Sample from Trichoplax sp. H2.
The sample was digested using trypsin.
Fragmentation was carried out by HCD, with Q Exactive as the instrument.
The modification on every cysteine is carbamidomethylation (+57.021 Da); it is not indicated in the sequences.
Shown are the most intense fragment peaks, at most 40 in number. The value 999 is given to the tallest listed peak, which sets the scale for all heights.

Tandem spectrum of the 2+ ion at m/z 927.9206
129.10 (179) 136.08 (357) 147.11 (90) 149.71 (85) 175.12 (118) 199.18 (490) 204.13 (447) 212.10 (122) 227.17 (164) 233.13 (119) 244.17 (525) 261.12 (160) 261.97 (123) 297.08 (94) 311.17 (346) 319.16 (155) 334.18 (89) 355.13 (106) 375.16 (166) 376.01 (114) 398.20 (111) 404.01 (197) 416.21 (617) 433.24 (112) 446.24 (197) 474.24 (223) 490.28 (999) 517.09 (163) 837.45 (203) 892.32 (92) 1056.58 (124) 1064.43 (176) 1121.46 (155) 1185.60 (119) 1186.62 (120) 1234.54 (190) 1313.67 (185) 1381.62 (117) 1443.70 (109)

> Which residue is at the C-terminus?
Residue: lysine (K).

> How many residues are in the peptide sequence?
Length: 17 residues.

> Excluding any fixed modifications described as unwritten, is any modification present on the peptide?
Yes, the peptide bears deamidation on N15.

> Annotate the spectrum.
y(1) +K at 147.11 | y(2) +G at 204.13 | y(3) +N[Deamidated] at 319.16 | y(4) +P at 416.21 | y(10) at 1064.43 | y(12) +GI at 1234.54 | y(13) +F at 1381.62 | b(2) +YP at 261.12 | b(3) +N at 375.16 | b(4) +V at 474.24 | y(1)-H2O at 129.10 | y(4)-H2O at 398.20 | a(2) at 233.13 | a(4) at 446.24 | int(PNV) at 311.17 | imm. Y at 136.08

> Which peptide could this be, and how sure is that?
YPNVFGIGDCTNTPN[Deamidated]GK
Estimated confidence: almost certain

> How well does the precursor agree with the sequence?
The theoretical m/z is 927.9200, which gives an error of +0.7 ppm.